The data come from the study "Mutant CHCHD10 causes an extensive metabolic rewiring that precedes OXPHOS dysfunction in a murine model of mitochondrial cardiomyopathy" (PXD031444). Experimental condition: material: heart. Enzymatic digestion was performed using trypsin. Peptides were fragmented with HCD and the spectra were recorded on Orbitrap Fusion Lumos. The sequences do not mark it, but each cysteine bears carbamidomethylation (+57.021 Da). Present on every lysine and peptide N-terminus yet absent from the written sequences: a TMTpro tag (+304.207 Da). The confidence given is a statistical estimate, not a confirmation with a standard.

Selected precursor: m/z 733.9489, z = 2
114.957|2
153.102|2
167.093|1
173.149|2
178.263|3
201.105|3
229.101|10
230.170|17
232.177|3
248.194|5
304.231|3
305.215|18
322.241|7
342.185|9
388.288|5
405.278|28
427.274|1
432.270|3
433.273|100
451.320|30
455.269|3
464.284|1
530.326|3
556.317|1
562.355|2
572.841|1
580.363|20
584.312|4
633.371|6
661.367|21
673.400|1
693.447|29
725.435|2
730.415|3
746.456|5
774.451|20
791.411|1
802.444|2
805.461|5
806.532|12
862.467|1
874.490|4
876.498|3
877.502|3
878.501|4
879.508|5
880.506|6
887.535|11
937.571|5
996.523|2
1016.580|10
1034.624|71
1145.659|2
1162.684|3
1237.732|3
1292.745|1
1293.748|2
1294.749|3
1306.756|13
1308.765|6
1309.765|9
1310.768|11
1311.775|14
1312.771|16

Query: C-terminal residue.
It is lysine (K).

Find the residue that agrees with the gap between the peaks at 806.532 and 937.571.
A gap of 131.039 fits methionine (M), residue mass 131.040.

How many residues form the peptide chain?
The peptide has 7 residues.

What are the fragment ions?
  451.32 y1 +K
  580.36 y2 +E
  693.45 y3 +L
  806.53 y4 +I
  937.57 y5 +M
  1034.62 y6 +P
  433.27 b1 +Q
  530.33 b2 +P
  661.37 b3 +M
  774.45 b4 +I
  887.54 b5 +L
  1016.58 b6 +E
  562.36 y2-H2O
  405.28 a1
  633.37 a3
  746.46 a4
  725.44 prec-NH3++
  201.11 internal-PM-CO
  229.10 internal-PM
  342.19 internal-PMI
  455.27 internal-PMIL
  584.31 internal-PMILE
  305.22 cleaved tag

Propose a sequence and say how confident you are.
QPMILEK
Conf.: 0.99

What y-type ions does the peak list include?
y1, y2, y3, y4, y5 and y6.

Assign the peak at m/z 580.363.
m/z 580.363: y2, the last 2 residues (EK), charge 1+.

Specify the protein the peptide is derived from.
Elongation factor Tu, mitochondrial (Tufm, Q8BFR5), residues 412 to 418.